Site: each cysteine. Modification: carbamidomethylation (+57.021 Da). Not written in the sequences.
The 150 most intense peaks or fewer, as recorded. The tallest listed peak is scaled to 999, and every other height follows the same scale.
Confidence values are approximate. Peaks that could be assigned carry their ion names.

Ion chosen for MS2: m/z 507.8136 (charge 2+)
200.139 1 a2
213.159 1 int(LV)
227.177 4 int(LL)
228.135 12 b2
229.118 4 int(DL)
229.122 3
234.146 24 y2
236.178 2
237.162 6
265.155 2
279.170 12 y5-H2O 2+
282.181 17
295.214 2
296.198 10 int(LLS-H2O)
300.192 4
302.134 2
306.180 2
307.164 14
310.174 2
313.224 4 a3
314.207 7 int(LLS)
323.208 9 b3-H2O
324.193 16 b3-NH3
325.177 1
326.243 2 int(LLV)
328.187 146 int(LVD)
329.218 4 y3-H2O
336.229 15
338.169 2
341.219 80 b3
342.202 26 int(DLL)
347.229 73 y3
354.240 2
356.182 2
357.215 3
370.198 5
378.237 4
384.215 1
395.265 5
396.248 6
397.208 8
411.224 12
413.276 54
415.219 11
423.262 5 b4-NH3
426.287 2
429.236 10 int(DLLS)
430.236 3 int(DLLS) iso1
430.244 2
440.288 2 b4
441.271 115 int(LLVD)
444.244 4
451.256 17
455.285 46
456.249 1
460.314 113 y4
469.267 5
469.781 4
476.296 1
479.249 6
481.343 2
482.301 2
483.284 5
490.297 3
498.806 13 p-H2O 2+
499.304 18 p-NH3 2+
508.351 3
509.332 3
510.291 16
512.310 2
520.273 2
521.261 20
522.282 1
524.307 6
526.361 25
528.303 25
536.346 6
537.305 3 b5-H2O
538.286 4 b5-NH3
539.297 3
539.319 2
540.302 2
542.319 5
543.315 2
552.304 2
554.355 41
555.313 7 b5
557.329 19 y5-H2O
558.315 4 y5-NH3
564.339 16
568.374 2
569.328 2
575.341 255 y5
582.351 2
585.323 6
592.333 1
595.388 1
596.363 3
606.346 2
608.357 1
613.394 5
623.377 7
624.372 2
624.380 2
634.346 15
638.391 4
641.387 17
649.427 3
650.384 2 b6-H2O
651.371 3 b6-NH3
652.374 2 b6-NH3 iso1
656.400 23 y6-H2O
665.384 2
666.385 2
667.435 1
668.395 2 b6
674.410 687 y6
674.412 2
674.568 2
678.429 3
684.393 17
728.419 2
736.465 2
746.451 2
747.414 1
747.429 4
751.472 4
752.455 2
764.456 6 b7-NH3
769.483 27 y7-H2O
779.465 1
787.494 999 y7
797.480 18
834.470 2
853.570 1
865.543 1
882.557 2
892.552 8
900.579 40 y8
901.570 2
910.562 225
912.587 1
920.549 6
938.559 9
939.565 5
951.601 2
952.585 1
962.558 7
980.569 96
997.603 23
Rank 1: NLLVDLLSK
ID confidence: 99%
Mods: none; Precursor mass error: +0.5 ppm; Observed mass: 1013.613 Da; Residues the ladder does not order: S8-K9

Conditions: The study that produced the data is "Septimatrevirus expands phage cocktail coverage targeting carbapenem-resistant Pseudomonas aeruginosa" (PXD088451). Protein digestion was performed with trypsin. The instrument in this experiment was timsTOF HT.